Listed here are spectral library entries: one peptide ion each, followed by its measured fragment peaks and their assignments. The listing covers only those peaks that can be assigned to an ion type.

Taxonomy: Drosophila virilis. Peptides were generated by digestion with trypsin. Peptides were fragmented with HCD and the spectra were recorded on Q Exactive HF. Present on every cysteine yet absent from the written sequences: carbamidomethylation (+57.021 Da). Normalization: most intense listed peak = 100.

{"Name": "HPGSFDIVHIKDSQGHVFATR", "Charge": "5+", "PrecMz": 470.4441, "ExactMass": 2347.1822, "masses": [494.273,347.204,235.119,499.261,593.341,679.862,641.268,787.423,361.162,1002.508,532.290,526.241,350.222,379.175,274.131,504.212], "heights": [100,56,55,52,27,25,22,21,17,17,15,15,15,15,14,14], "assignment": ["y4","y3","b2","y13+++","y5","y12++","b6","y7","b4-H2O","y9","y14+++","b5","internal-IVH","b4","b3-H2O","internal-PGSFD"]}
How sure: confident, 99%

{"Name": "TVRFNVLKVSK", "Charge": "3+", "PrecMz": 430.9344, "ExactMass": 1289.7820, "masses": [129.103,618.336,234.145,717.403,333.213,173.129,461.310,689.411,574.394,830.487,545.839,147.113,130.087,201.124,216.134,120.081,595.373,309.672,341.254], "heights": [100,63,41,36,35,34,31,27,22,21,20,19,18,18,12,12,10,9,5], "assignment": ["y1-H2O","b5","y2","b6","y3","a2","y4","a6","y5","b7","y9++","y1","y1-NH3","b2","y2-H2O","immonium F","y10++","b5++","internal-VLK"]}
How sure: confident, 99%

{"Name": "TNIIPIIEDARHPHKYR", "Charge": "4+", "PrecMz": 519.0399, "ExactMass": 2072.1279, "masses": [711.375,544.631,216.098,816.444,183.150,532.797,767.915,654.834,211.144,329.182,590.312,350.698,175.119,700.384,702.867,807.934], "heights": [100,66,63,55,50,45,38,25,25,19,14,13,11,10,7,6], "assignment": ["y11++","y13+++","b2","y13++","internal-IP-CO","y8++","y12++","y10++","internal-IP","b3","y9++","y5++","y1","y5","y11-NH3++","y13-NH3++"]}
How sure: confident, 99%